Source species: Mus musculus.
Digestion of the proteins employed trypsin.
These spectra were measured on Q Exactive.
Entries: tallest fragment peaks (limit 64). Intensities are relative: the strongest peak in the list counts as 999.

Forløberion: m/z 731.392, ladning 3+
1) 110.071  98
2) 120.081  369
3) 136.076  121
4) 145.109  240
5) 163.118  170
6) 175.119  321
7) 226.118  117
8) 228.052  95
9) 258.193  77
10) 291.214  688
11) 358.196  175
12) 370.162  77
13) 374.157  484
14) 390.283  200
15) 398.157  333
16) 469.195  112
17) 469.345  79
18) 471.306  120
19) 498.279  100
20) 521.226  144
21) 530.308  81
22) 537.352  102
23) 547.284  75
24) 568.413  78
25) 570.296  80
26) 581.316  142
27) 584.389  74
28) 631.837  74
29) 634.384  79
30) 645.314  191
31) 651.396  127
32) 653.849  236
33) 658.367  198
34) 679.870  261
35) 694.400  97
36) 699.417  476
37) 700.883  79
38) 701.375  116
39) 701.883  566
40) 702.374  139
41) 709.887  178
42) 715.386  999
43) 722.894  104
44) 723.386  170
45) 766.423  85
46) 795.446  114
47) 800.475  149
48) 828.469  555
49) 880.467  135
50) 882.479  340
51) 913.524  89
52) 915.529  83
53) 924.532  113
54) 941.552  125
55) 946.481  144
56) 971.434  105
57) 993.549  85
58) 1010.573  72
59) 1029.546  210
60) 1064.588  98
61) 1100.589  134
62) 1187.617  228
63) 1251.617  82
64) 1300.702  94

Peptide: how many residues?
The peptide has 19 residues.

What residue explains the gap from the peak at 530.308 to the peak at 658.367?
The peaks are 128.059 apart, matching glutamine (Q) with residue mass 128.059.

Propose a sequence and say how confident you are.
[iTRAQ4plex]-LGNTQGIISAFSTIM[Oxidation]SVHR
Posterior probability: 0.99

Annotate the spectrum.
110.071 imm(H) | 120.081 imm(F) | 145.109 intact tag | 175.119 y1 | 258.193 b1 | 498.279 y4 | 530.308 b4 | 547.284 y9^2 | 581.316 y5-64 | 645.314 y5 | 658.367 b5 | 694.400 y6-64 | 715.386 b6 | 795.446 y7-64 | 800.475 a7 | 828.469 b7 | 882.479 y8-64 | 924.532 b8-17 | 941.552 b8 | 946.481 y8 | 1010.573 b9-18 | 1029.546 y9-64 | 1100.589 y10-64 | 1187.617 y11-64 | 1251.617 y11 | 1300.702 y12-64

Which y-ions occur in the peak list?
y1, y4, y5, y8, y9 and y11.

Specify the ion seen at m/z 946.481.
The m/z 946.481 peak is y8, meaning the last 8 residues (STIMSVHR), charge 1+.

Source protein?
ATP synthase peripheral stalk subunit OSCP, mitochondrial (Atp5po, Q9DB20), residues 118 to 136.

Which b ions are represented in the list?
b1, b4, b5, b6, b7 and b8.